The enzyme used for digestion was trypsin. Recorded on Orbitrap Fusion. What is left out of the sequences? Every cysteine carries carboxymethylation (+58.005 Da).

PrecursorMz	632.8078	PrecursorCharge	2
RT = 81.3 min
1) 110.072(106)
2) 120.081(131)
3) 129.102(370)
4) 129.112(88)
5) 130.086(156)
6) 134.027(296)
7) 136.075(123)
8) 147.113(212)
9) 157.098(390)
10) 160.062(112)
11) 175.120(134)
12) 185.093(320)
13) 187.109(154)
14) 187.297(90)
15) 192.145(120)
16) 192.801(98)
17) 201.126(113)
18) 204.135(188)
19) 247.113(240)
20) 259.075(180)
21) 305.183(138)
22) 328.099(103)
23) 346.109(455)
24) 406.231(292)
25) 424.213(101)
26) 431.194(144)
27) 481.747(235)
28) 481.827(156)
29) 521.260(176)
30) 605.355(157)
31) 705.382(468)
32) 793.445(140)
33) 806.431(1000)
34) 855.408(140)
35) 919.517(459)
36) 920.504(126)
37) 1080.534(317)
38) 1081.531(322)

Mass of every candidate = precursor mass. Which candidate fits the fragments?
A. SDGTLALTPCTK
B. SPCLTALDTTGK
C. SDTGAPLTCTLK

Answer: B, SPCLTALDTTGK. Count of matched b and y ions: 1 for A, 11 for B and 1 for C.

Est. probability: 99%
What each peak is: 147.113 = y1, 204.135 = y2, 305.183 = y3, 406.231 = y4, 521.260 = y5, 705.382 = y7, 806.431 = y8, 919.517 = y9, 1080.534 = y10, 185.093 = b2, 346.109 = b3, 129.102 = y1-H2O, 130.086 = y1-NH3, 187.109 = y2-NH3, 328.099 = b3-H2O, 157.098 = a2, 259.075 = internal PC, 1081.531 = y10 M+1